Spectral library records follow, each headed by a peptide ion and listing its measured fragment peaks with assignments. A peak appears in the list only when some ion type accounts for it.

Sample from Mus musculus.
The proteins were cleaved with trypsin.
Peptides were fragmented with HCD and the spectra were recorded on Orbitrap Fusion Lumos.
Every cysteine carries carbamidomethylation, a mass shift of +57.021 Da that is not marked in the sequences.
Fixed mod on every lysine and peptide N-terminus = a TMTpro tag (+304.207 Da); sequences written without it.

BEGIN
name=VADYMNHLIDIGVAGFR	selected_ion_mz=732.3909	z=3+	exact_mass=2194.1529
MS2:
mass: 110.07 | I: 91 | ann: imm. H
mass: 120.08 | I: 11 | ann: imm. F
mass: 136.08 | I: 19 | ann: imm. Y
mass: 158.09 | I: 6 | ann: y1-NH3
mass: 175.12 | I: 17 | ann: y1
mass: 177.10 | I: 3 | ann: int(GF-CO)
mass: 201.12 | I: 2 | ann: int(ID-CO)
mass: 205.10 | I: 2 | ann: int(GF)
mass: 223.16 | I: 10 | ann: int(HL-CO)
mass: 224.11 | I: 9 | ann: int(NH-CO)
mass: 229.12 | I: 3 | ann: int(ID)
mass: 246.09 | I: 3 | ann: int(MN)
mass: 251.15 | I: 9 | ann: int(HL)
mass: 252.11 | I: 8 | ann: int(NH)
mass: 270.18 | I: 2 | ann: int(IGV)
mass: 276.13 | I: 2 | ann: int(AGF)
mass: 286.14 | I: 6 | ann: int(DIG)
mass: 305.16 | I: 6 | ann: y2-NH3
mass: 305.21 | I: 7 | ann: cleaved tag
mass: 322.19 | I: 2 | ann: y2
mass: 342.20 | I: 4 | ann: int(LID)
mass: 350.14 | I: 2 | ann: int(ADY)
mass: 362.18 | I: 8 | ann: y3-NH3
mass: 365.19 | I: 4 | ann: int(NHL)
mass: 376.29 | I: 7 | ann: a1
mass: 379.21 | I: 5 | ann: y3
mass: 383.15 | I: 3 | ann: int(MNH)
mass: 385.21 | I: 4 | ann: int(DIGV)
mass: 399.22 | I: 5 | ann: int(IDIG)
mass: 404.28 | I: 24 | ann: b1
mass: 433.22 | I: 12 | ann: y4-NH3
mass: 450.25 | I: 10 | ann: y4
mass: 475.32 | I: 11 | ann: b2
mass: 479.26 | I: 4 | ann: int(HLID)
mass: 546.21 | I: 2 | ann: int(YMNH)
mass: 549.31 | I: 5 | ann: y5
mass: 559.77 | I: 11 | ann: b7-NH3^2
mass: 568.28 | I: 31 | ann: b7^2
mass: 589.31 | I: 4 | ann: y6-NH3
mass: 590.35 | I: 76 | ann: b3
mass: 599.34 | I: 3 | ann: y11^2
mass: 606.34 | I: 29 | ann: y6
mass: 616.31 | I: 3 | ann: b8-NH3^2
mass: 624.82 | I: 6 | ann: b8^2
mass: 681.36 | I: 2 | ann: b9^2
mass: 702.40 | I: 3 | ann: y7-NH3
mass: 719.42 | I: 100 | ann: y7
mass: 725.42 | I: 8 | ann: a4
mass: 730.36 | I: 4 | ann: b10-NH3^2
mass: 738.88 | I: 8 | ann: b10^2
mass: 753.41 | I: 64 | ann: b4
mass: 817.42 | I: 4 | ann: y8-NH3
mass: 823.93 | I: 2 | ann: b12^2
mass: 834.45 | I: 54 | ann: y8
mass: 856.46 | I: 6 | ann: a5
mass: 884.45 | I: 37 | ann: b5
mass: 947.53 | I: 87 | ann: y9
mass: 970.50 | I: 12 | ann: a6
mass: 998.49 | I: 87 | ann: b6
mass: 1060.61 | I: 48 | ann: y10
mass: 1118.53 | I: 3 | ann: b7-NH3
mass: 1197.67 | I: 11 | ann: y11
mass: 1294.69 | I: 2 | ann: y12-NH3
mass: 1311.72 | I: 7 | ann: y12
mass: 1442.76 | I: 3 | ann: y13
END
Match confidence: 99%